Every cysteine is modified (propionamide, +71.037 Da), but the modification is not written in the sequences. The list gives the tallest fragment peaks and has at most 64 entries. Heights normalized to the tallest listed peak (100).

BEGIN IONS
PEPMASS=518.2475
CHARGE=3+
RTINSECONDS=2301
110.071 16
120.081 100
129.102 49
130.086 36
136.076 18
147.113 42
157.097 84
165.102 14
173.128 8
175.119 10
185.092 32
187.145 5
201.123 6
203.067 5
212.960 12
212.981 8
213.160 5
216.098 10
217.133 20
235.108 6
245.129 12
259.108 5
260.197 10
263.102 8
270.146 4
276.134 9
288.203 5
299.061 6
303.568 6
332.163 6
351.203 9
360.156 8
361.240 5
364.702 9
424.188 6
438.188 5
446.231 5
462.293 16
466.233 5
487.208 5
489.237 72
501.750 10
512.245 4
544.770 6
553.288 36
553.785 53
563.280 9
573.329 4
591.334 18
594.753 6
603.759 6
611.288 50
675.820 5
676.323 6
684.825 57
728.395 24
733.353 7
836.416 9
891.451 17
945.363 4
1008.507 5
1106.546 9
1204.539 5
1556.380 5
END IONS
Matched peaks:
- y1, 147.113
- y2, 260.197
- y3, 361.240
- y4, 462.293
- y5, 591.334
- y6, 728.395
- y6^2+, 364.702
- y7, 891.451
- y7^2+, 446.231
- y9, 1106.546
- y9^2+, 553.785
- y10^2+, 611.288
- y11^2+, 684.825
- y12^2+, 733.353
- y12^3+, 489.237
- b2, 185.092
- b3, 332.163
- y1-H2O, 129.102
- y1-NH3, 130.086
- y5-H2O, 573.329
- y8-NH3^2+, 501.750
- y9-H2O^2+, 544.770
- y10-NH3, 1204.539
- y11-H2O^2+, 675.820
- b8-NH3, 945.363
- a2, 157.097
- prec-H2O^3+, 512.245
- internal DS, 203.067
- internal SQ, 216.098
- internal PF-CO, 217.133
- internal FD-CO, 235.108
- internal PF, 245.129
- internal FD, 263.102
- internal PFD, 360.156
- immonium H, 110.071
- immonium F, 120.081
- immonium Y, 136.076
- y11-H2O^2+ isotope, 676.323
ID: SPFDSQYHETTLK [high]
PTMs: none | Molecular formula: C69H101N17O24 | Calculated monoisotopic mass: 1551.7205 Da | Error: +0.1 ppm | Explained intensity: 80% | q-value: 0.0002 | Species: Bos taurus | Specificity: one end was not made by the enzyme | Stretches of unproven order: S5-Q6

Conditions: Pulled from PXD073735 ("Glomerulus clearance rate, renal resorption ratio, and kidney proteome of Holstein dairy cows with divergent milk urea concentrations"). The sample was taken from Bos taurus. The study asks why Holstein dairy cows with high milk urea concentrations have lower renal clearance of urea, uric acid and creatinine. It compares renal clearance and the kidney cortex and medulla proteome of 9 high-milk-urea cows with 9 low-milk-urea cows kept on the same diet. Recorded for this sample: strain: German Holstein; material: kidney cortex and medulla; medium: total mixed ration, 15% crude protein. The proteins were cleaved with trypsin. For these measurements the instrument was Q Exactive HF.